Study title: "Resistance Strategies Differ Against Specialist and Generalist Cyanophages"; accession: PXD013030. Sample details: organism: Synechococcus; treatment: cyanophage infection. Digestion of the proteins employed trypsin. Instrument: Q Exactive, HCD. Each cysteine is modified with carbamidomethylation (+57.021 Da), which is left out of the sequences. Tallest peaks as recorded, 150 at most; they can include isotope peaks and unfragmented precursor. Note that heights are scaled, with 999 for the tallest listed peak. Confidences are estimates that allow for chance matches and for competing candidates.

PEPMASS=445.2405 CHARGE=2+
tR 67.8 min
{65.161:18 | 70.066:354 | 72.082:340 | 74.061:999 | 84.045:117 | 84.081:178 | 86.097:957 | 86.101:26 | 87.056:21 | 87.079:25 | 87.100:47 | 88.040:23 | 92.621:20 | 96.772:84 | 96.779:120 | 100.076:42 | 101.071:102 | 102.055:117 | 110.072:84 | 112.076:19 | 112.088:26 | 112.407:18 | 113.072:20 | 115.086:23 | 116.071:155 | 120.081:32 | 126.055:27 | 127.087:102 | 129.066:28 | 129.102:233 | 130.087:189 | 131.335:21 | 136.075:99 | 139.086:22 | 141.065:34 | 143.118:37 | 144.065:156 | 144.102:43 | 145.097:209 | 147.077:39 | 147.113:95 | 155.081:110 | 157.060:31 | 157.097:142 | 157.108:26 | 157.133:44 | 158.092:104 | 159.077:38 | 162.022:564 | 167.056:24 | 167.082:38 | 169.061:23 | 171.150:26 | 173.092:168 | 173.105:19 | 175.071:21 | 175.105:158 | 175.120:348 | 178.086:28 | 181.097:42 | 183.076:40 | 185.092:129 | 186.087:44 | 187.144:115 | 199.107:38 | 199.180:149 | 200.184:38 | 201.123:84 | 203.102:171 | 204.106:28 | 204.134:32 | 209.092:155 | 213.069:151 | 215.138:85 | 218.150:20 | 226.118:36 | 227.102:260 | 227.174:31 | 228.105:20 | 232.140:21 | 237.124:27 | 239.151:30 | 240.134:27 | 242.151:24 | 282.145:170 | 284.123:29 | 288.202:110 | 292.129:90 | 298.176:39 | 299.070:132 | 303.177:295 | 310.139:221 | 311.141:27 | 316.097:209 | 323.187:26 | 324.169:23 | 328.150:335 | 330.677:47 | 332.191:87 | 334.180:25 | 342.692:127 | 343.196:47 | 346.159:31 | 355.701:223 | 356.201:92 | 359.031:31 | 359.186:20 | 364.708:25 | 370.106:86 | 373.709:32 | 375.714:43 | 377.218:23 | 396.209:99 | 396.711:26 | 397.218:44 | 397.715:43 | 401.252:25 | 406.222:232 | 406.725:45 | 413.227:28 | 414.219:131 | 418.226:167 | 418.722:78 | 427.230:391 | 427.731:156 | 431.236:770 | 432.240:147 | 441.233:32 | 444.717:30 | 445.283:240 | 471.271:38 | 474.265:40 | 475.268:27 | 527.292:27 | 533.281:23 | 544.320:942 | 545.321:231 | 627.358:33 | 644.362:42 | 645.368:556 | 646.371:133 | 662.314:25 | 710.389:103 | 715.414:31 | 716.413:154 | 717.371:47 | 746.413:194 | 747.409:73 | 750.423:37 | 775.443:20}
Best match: [+42.0106]-TTTIQQR
Reliability: 50%
Close rivals: [+42.0106]-TTTLQQR (confidence 50%)
Precursor neutral mass: 888.466 Da
Peak annotations for the leading candidate: 74.061 = immonium T, 86.097 = immonium L/I, 544.320 = y4, 431.236 = y3, 645.368 = y5, 175.120 = y1, 328.150 = b3-H2O, 303.177 = y2, 227.102 = b2-H2O, 545.321 = y4 iso1, 746.413 = y6, 144.065 = b1, 116.071 = a1, 432.240 = y3 iso1, 646.371 = y5 iso1, 84.045 = immonium Q-NH3, 158.092 = y1-NH3, 101.071 = immonium Q, 747.409 = y6 iso1, 343.196 = int(TIQ), 627.358 = y5-H2O, 373.709 = y6^2+, 441.233 = b4-H2O, 346.159 = b3, 413.227 = y3-H2O, 527.292 = y4-NH3, 112.088 = immonium R-NH3, 157.108 = y1-H2O, 323.187 = y5^2+, 364.708 = y6-H2O^2+, 228.105 = b2-H2O iso1